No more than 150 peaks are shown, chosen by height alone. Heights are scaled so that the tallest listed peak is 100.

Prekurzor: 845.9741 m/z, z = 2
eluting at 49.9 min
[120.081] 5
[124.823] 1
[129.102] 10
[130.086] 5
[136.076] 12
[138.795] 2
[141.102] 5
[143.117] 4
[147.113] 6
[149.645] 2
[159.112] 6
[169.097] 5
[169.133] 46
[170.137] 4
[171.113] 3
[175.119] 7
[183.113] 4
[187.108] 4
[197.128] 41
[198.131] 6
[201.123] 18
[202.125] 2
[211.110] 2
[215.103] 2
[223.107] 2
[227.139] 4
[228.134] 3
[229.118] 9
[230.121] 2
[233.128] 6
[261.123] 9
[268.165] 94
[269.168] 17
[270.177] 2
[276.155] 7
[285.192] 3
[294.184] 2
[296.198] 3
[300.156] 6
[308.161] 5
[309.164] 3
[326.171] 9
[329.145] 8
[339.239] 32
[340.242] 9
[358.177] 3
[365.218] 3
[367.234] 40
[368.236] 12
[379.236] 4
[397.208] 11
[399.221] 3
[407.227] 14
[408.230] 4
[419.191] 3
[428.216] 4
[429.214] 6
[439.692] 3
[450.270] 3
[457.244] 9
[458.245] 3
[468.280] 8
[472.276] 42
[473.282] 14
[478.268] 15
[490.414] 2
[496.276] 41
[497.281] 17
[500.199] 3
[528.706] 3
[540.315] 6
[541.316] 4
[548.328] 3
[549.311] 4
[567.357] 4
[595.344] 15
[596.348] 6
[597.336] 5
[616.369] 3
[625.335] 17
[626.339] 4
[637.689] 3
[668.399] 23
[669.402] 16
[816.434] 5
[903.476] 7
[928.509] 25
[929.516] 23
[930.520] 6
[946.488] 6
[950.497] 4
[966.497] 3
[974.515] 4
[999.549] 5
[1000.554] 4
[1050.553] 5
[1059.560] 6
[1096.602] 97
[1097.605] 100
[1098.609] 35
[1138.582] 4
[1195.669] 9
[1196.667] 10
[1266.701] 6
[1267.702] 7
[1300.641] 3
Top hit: EVPVAVPAPYPVPVEK [99%]
Mods: none; Formula: C81H127N17O22; Precursor error: -0.3 ppm; Matched intensity: 70%; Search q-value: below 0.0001; Measured neutral mass: 1689.934 Da; Order not fixed by the main ion series: E1-V2, P9-Y10, P11-V12, P13-V14
Fragment annotation: 129.10 [y(1)-H2O], 130.09 [y(1)-NH3], 136.08 [imm Y], 147.11 [y(1)], 201.12 [a(2)], 202.13 [a(2) iso1], 211.11 [b(2)-H2O], 229.12 [b(2)], 230.12 [b(2) iso1], 268.17 [internal PVA], 269.17 [internal PVA iso1], 276.16 [y(2)], 296.20 [internal VPV], 308.16 [b(3)-H2O], 326.17 [b(3)], 358.18 [internal PYP], 365.22 [internal VPAP], 367.23 [internal VPVA], 368.24 [internal VPVA iso1], 407.23 [b(4)-H2O], 408.23 [b(4)-H2O iso1], 429.21 [internal PAPY], 457.24 [internal PYPV], 458.25 [internal PYPV iso1], 468.28 [a(5)], 472.28 [y(4)], 473.28 [y(4) iso1], 478.27 [b(5)-H2O], 496.28 [b(5)], 497.28 [b(5) iso1], 595.34 [b(6)], 596.35 [b(6) iso1], 625.34 [internal PAPYPV], 626.34 [internal PAPYPV iso1], 668.40 [y(6)], 669.40 [y(6) iso1], 928.51 [y(8)], 929.52 [y(8) iso1], 930.52 [y(8) iso2], 999.55 [y(9)], 1000.55 [y(9) iso1], 1096.60 [y(10)], 1097.61 [y(10) iso1], 1098.61 [y(10) iso2], 1195.67 [y(11)], 1196.67 [y(11) iso1], 1266.70 [y(12)], 1267.70 [y(12) iso1]

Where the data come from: The origin of the sample is Diaphorina citri. Proteolysis was carried out with trypsin. Run on Q Exactive.